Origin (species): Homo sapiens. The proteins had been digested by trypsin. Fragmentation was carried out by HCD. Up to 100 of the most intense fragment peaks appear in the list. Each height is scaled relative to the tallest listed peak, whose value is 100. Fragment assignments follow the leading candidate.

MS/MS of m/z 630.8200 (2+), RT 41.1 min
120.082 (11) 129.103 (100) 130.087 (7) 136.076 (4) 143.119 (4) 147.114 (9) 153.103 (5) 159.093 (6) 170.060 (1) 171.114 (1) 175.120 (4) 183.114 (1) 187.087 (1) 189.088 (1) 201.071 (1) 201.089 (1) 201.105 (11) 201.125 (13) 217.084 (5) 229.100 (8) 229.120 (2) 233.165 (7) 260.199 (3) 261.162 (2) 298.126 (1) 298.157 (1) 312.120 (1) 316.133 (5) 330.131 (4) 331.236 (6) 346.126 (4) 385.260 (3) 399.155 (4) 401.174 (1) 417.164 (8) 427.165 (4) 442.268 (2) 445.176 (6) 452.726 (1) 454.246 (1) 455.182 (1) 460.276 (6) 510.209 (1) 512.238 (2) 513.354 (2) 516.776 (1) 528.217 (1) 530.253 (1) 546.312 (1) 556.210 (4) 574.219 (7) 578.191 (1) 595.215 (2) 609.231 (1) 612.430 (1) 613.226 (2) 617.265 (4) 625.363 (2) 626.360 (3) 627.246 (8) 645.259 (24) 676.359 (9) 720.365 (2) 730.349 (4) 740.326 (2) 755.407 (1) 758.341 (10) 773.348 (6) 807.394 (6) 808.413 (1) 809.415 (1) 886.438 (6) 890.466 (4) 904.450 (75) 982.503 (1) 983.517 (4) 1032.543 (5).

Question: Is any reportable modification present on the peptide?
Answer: Yes: acetylation on the N-terminus.

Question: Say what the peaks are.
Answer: 129.10 y1-H2O, 130.09 y1-NH3, 147.11 y1, 159.09 imm W, 201.11 a1, 229.10 b1, 260.20 y2, 298.13 PMS-H2O internal, 312.12 EEA-H2O internal, 316.13 PMS internal, 330.13 EEA internal, 331.24 y3, 346.13 SEE internal, 417.16 SEEA internal, 442.27 y4-H2O, 445.18 PMSE internal, 452.73 y8++, 454.25 b3, 460.28 y4, 516.78 y9++, 574.22 PMSEE internal, 645.26 PMSEEA internal, 676.36 y6, 807.39 y7, 886.44 y8-H2O, 904.45 y8, 1032.54 y9

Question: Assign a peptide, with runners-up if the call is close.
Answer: (ac)-WKPMSEEAIK
Certainty: very high
Not ruled out: -